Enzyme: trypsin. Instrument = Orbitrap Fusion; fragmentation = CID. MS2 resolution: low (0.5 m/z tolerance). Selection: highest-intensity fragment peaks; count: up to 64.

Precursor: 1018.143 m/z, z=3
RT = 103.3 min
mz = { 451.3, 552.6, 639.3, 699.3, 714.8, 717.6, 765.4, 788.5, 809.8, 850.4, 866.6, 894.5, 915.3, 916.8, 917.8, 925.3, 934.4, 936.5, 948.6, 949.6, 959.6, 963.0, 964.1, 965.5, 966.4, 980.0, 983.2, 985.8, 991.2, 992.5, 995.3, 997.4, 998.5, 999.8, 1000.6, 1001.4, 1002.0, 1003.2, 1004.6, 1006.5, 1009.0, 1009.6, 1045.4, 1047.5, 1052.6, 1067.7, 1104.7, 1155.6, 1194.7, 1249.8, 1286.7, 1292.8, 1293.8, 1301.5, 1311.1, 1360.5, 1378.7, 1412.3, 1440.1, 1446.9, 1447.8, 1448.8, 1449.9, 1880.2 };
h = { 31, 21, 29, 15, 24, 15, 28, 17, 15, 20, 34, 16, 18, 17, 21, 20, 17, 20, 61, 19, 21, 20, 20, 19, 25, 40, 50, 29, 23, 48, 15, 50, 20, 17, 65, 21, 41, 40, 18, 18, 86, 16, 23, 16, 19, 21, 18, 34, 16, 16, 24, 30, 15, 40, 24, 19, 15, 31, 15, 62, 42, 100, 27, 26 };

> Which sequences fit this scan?
[TMTpro]-FQGQTC[Carbamidomethyl]EMC[Carbamidomethyl]QTC[Carbamidomethyl]LGVC[Carbamidomethyl]AEHK[TMTpro]
Chance of being right: 99%

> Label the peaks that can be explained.
* 451.3 = y1
* 717.6 = y3
* 765.4 = b4
* 788.5 = y4
* 866.6 = b5
* 948.6 = y5
* 1009.6 = b6-NH3
* 1047.5 = y6
* 1104.7 = y7
* 1155.6 = b7
* 1286.7 = b8
* 1301.5 = y19++ or b19++
* 1446.9 = b9
* 1447.8 = b9 13C

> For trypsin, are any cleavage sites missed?
Zero.

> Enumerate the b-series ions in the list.
b4, b5, b7, b8 and b9.